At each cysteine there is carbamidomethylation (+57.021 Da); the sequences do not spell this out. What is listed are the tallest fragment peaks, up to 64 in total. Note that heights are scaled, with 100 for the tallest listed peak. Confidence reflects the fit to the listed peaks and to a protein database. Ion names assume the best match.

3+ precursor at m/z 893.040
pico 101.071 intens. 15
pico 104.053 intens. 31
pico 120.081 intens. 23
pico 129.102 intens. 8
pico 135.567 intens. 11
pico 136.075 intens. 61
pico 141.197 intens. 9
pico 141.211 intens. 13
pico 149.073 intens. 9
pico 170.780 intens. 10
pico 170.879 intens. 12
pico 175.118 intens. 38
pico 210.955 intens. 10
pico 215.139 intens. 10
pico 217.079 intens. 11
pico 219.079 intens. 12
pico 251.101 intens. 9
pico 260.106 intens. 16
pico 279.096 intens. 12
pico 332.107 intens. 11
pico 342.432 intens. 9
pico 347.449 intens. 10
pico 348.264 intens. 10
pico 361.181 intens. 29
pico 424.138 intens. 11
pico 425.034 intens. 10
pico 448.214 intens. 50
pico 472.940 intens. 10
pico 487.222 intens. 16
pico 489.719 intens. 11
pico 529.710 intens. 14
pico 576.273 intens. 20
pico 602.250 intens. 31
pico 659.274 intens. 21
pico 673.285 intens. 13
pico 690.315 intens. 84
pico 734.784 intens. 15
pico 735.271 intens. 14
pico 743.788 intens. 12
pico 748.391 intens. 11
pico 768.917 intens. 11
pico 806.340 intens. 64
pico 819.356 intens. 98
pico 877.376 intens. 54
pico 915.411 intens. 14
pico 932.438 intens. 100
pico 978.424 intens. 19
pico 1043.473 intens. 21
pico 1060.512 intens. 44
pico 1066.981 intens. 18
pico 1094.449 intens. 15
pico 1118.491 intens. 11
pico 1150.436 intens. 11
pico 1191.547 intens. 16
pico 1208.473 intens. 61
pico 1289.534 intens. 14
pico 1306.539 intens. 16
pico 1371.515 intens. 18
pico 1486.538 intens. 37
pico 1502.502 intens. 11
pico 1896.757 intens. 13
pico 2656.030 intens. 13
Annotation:
  175.118 y1 +R
  361.181 y3 +GE
  448.214 y4 +S
  576.273 y5 +Q
  690.315 y6 +N
  819.356 y7 +E
  932.438 y8 +L
  1191.547 y10 +MQ
  487.222 b4
  602.250 b5 +D
  659.274 b6 +G
  806.340 b7 +F
  877.376 b8 +A
  978.424 b9 +T
  489.719 b9²⁺
  1208.473 b11 +DD
  743.788 b13²⁺ +YD
  673.285 y6-NH3
  915.411 y8-NH3
  1043.473 y9-NH3
  1289.534 y11-NH3
  734.784 b13-H2O²⁺
  735.271 b13-NH3²⁺
  217.079 internal-TD
  251.101 internal-DY-CO
  260.106 internal-MQ
  279.096 internal-DY
  332.107 internal-TDD
  101.071 Q immonium
  104.053 M immonium
  120.081 F immonium
  136.075 Y immonium
Candidate sequences: {"RSNEDGFATDDYDMQLENQSGER": "99%"}
Elemental formula: C107H161N33O46S; Monoisotopic mass: 2676.0994 Da; Matched intensity: 71%; Bonds covered: 15 of 22; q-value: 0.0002

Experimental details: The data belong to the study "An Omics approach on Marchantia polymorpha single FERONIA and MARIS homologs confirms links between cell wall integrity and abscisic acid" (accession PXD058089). The sample analysed here came from Marchantia polymorpha. Experimental condition: run type: fraction series; material: thallus with rhizoids; pooled conditions: Tak-1, Tak-2, Mpfer-1, Mpmri-1; extract: strong cation exchange fractionation; fraction: SCX fraction 6. The protease here was trypsin. MS instrument: Q Exactive Plus | fragmentation: HCD.